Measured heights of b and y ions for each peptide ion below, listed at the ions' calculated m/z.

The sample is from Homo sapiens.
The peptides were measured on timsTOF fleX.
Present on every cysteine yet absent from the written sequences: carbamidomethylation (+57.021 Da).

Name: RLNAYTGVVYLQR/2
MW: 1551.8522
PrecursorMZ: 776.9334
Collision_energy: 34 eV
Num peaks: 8
416.26 39 y3
579.32 38 y4
776.40 12 b7
777.46 100 y6
875.47 33 b8
935.53 48 y8
1098.59 43 y9
1137.61 28 b10

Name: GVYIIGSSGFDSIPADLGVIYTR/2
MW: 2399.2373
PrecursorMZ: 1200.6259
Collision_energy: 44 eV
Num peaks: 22
433.24 72 b4
439.23 38 y3
546.33 75 b5
552.31 72 y4
603.35 89 b6
651.38 38 y5
690.38 53 b7
708.40 100 y6
777.41 44 b8
821.49 54 y7
834.44 61 b9
936.51 72 y8
981.50 66 b10
1096.53 13 b11
1104.60 63 y10
1183.56 67 b12
1217.69 49 y11
1296.65 68 b13
1304.72 33 y12
1419.75 27 y13
1579.76 13 b16
1623.84 13 y15

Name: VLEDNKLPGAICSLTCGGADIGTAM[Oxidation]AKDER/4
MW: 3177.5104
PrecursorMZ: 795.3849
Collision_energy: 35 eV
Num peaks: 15
419.19 80 y3
519.28 88 b10^2+
611.79 87 y11^2+
618.32 24 y5
699.36 51 b13^2+
699.37 45 b6
704.33 58 y14^2+
784.35 100 y15^2+
812.45 34 b7
834.87 77 y16^2+
836.39 63 y7
994.46 48 y9
1014.94 60 y19^2+
1037.56 16 b10
1150.65 23 b11

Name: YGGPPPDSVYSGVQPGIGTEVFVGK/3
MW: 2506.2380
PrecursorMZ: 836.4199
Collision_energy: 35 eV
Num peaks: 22
450.27 43 y4
472.22 74 b5
549.34 48 y5
552.31 92 y11^2+
616.34 94 y12^2+
678.38 54 y6
684.30 11 b7
737.90 100 y15^2+
771.33 27 b8
819.43 68 y16^2+
836.45 43 y8
870.40 76 b9
949.54 26 y9
1006.56 71 y10
1018.52 48 y20^2+
1033.46 51 b10
1103.61 15 y11
1120.49 11 b11
1144.08 60 y23^2+
1177.52 37 b12
1276.58 24 b13
1404.64 29 b14